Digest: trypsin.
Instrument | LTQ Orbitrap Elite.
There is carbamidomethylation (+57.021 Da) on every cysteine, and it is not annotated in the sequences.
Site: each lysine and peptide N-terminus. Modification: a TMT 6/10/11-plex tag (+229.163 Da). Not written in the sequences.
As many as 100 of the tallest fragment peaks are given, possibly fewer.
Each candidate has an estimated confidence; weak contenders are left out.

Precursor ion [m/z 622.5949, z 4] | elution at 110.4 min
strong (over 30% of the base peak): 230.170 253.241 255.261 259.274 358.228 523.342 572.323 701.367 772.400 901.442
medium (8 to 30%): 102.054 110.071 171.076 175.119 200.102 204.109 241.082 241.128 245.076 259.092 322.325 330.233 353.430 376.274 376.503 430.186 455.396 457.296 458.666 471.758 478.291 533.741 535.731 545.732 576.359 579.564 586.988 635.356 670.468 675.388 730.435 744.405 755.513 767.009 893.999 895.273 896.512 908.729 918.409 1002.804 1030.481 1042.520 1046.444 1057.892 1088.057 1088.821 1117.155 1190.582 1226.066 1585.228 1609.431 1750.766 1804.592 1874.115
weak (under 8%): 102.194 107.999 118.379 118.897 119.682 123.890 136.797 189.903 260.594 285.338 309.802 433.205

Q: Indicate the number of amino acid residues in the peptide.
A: 17 amino acid residues.

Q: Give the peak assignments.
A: y1 175.119 | y13++ 893.999 | b1 358.228 | b2 457.296 | b3 572.323 | b4 701.367 | b5 772.400 | b6 901.442 | b7 1030.481 | a1 330.233 | a5 744.405 | imm(E) 102.054 | whole tag 230.170

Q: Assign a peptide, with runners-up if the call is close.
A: QVDEAEEEITRLNAQKR
Est. probability: 99%

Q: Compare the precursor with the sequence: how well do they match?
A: Since the calculated m/z is 622.5946, the error works out to +0.4 ppm.

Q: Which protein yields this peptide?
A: Myosin heavy chain (MGAL_10B062845, A0A8B6EPW8), residues 1410 to 1426; number of other genes with the same peptide: 1.

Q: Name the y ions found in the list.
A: y1 and y13.